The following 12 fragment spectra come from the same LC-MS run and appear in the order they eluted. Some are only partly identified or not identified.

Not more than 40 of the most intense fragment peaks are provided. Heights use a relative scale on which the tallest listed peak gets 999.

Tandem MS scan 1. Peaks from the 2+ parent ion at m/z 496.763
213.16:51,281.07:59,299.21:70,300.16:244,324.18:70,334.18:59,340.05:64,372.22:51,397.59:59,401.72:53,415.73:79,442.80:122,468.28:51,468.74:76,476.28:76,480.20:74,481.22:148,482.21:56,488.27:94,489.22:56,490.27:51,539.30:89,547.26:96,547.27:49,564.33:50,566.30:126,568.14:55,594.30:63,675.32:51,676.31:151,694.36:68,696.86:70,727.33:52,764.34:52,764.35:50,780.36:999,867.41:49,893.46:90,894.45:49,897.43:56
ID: VLSQQHPPS
Probability: 0.80
Other possibilities: another sequence or form - 0.20
Explained peaks:
| m/z | ion |
|---|---|
| 213.16 | b2 |
| 300.16 | y3 |
| 481.22 | int SQQH |
| 547.26 | y5-H2O |
| 675.32 | y6-H2O |
| 676.31 | y6-NH3 |
| 780.36 | y7 |
| 893.46 | y8 |

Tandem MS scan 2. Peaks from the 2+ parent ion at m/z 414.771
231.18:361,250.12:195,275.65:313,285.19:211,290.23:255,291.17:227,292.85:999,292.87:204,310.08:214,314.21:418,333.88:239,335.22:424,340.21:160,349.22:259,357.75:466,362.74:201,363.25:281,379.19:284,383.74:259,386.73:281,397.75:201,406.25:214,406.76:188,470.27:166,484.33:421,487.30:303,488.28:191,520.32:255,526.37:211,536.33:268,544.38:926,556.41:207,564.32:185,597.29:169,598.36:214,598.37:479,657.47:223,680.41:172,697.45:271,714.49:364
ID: NGLKGKVL
Probability: 0.98
Explained peaks:
| m/z | ion |
|---|---|
| 291.17 | b6-NH3++ |
| 340.21 | b7-H2O++ |
| 349.22 | b7++ |
| 357.75 | y7++ |
| 406.25 | prec-NH3++ |
| 470.27 | b5 |
| 544.38 | y5 |
| 598.36 | b6 |
| 657.47 | y6 |
| 680.41 | b7-NH3 |
| 697.45 | b7 |
| 714.49 | y7 |

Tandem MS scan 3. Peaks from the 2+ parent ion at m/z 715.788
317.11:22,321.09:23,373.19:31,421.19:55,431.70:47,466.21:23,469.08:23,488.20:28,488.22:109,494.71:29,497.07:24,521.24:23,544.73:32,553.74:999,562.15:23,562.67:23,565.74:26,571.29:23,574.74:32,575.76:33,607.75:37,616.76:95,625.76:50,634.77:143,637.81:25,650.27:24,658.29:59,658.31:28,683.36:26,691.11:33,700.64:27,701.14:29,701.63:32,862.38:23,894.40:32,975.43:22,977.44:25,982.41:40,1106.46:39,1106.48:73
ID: DTRSSTCSSGEDSV
Probability: 0.40
Other possibilities: another sequence or form - 0.60
Explained peaks:
| m/z | ion |
|---|---|
| 373.19 | b3 |
| 488.20 | y5-H2O |
| 607.75 | y12++ |
| 982.41 | b10 |

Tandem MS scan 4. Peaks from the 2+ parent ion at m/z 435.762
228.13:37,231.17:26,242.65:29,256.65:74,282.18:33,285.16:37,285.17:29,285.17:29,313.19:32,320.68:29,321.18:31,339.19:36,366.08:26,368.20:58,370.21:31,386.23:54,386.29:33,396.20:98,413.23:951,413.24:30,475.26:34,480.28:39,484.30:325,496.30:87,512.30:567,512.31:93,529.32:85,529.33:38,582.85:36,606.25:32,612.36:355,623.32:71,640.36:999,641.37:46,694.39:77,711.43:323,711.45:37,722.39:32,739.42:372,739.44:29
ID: RGAQVQVL
Probability: 0.85
Other possibilities: another sequence or form - 0.15
Explained peaks:
| m/z | ion |
|---|---|
| 231.17 | y2 |
| 256.65 | b5++ |
| 285.17 | b3 |
| 320.68 | b6++ |
| 370.21 | b7++ |
| 396.20 | b4-NH3 |
| 413.23 | b4 |
| 484.30 | a5 |
| 512.30 | b5 |
| 612.36 | a6 |
| 623.32 | b6-NH3 |
| 640.36 | b6 |
| 711.43 | a7 |
| 722.39 | b7-NH3 |
| 739.42 | b7 |

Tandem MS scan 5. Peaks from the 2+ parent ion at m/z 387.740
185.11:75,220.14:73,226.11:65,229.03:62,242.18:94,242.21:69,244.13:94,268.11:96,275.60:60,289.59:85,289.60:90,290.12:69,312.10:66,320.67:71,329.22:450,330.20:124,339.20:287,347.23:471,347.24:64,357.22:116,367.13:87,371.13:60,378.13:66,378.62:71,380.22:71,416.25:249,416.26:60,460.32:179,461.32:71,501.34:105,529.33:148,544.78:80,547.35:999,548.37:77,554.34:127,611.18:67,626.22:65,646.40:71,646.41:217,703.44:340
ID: AGVSLSKL
Probability: 0.70
Other possibilities: AGVSLKSL - 0.20
Explained peaks (best match):
| m/z | ion |
|---|---|
| 244.13 | int GVS |
| 329.22 | y3-H2O |
| 330.20 | y3-NH3 |
| 347.23 | y3 |
| 357.22 | int GVSL |
| 416.25 | int SLSK |
| 460.32 | y4 |
| 529.33 | y5-H2O |
| 547.35 | y5 |
| 646.41 | y6 |
| 703.44 | y7 |

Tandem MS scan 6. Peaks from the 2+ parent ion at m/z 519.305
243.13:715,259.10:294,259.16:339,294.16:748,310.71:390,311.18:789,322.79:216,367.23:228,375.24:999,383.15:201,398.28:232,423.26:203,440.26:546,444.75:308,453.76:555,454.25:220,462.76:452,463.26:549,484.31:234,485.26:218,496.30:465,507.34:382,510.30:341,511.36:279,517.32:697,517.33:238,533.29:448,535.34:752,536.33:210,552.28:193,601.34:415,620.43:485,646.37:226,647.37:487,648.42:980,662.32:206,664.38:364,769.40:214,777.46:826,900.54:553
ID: HGVKLLEEL
Probability: 0.98
Explained peaks:
| m/z | ion |
|---|---|
| 243.13 | y2-H2O |
| 259.16 | b5-H2O++ |
| 294.16 | b3 |
| 444.75 | b8-H2O++ |
| 453.76 | b8++ |
| 484.31 | int KLLE |
| 485.26 | y4-H2O |
| 507.34 | a5 |
| 510.30 | prec-H2O++ |
| 517.32 | b5-H2O |
| 535.34 | b5 |
| 620.43 | a6 |
| 648.42 | b6 |
| 777.46 | b7 |
| 900.54 | y8 |

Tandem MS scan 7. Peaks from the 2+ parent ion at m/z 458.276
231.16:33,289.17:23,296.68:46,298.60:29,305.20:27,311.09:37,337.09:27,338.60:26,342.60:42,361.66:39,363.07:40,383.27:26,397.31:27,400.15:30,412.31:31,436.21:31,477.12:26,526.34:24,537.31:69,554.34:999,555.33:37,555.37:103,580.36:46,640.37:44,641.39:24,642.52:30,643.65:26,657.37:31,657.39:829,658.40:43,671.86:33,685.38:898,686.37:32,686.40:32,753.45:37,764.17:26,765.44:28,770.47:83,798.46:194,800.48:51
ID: RLLGNMIV
Probability: 0.65
Other possibilities: another sequence or form - 0.35
Explained peaks:
| m/z | ion |
|---|---|
| 383.27 | b3 |
| 537.31 | b5-NH3 |
| 554.34 | b5 |
| 657.39 | a6 |
| 685.38 | b6 |
| 770.47 | a7 |
| 798.46 | b7 |

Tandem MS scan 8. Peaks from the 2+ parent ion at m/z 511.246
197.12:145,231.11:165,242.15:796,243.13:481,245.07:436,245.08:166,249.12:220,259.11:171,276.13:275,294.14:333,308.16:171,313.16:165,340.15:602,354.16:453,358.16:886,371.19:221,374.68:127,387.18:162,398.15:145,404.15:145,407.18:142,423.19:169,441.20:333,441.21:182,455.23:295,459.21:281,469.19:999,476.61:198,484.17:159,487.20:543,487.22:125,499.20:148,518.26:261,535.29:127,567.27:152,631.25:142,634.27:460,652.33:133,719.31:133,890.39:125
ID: EDLEFQQL
Probability: 0.90
Explained peaks:
| m/z | ion |
|---|---|
| 243.13 | y2-NH3 |
| 245.07 | b2 |
| 276.13 | int FQ |
| 340.15 | b3-H2O |
| 358.16 | b3 |
| 371.19 | y3-NH3 |
| 459.21 | a4 |
| 469.19 | b4-H2O |
| 487.20 | b4 |
| 518.26 | y4-NH3 |
| 535.29 | y4 |
| 634.27 | b5 |
| 890.39 | b7 |

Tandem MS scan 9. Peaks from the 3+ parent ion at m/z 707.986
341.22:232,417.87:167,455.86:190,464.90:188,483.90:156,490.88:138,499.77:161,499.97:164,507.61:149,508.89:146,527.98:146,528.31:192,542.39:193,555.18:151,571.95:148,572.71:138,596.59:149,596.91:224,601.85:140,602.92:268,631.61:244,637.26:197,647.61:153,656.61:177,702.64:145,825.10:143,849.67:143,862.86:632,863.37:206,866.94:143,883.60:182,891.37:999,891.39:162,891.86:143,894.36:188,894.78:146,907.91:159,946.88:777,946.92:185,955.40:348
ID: VLQGPEEDLDHLAHSMEDS
Probability: 0.60
Other possibilities: another sequence or form - 0.40
Explained peaks:
| m/z | ion |
|---|---|
| 341.22 | b3 |
| 862.86 | y15++ |
| 891.37 | y16++ |
| 946.88 | y17-NH3++ |
| 955.40 | y17++ |

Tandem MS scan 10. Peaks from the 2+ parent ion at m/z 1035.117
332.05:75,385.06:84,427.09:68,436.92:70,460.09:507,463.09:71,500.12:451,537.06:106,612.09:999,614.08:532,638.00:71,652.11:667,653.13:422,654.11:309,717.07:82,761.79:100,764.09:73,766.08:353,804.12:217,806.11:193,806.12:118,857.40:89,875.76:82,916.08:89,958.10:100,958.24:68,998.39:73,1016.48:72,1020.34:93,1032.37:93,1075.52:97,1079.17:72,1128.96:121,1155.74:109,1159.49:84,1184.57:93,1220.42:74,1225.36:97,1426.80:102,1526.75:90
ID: unidentified

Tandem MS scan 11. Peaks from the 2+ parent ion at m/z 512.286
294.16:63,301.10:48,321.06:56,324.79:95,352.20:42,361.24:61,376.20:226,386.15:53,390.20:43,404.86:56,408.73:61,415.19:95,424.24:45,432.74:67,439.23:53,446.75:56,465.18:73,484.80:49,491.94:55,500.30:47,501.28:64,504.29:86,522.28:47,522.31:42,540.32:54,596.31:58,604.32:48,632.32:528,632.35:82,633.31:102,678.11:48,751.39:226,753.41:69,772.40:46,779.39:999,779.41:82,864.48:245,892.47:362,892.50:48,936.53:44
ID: SGSRIMFLL
Probability: 0.90
Explained peaks:
| m/z | ion |
|---|---|
| 390.20 | b7++ |
| 446.75 | b8++ |
| 501.28 | b5 |
| 604.32 | a6 |
| 632.32 | b6 |
| 751.39 | a7 |
| 779.39 | b7 |
| 864.48 | a8 |
| 892.47 | b8 |
| 936.53 | y8 |

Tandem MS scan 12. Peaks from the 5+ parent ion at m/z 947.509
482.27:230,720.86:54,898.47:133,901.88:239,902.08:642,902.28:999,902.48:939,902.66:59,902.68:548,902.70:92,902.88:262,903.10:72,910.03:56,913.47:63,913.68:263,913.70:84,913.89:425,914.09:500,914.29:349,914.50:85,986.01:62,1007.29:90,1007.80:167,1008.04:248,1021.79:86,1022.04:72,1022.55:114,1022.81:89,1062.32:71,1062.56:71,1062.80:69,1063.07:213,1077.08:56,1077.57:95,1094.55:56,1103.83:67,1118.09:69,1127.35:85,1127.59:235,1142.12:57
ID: unknown

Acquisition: The sample was taken from Mus musculus. Experimental condition: material: plasma; extract: endogenous peptide extract. Protease: none. MS instrument: timsTOF HT.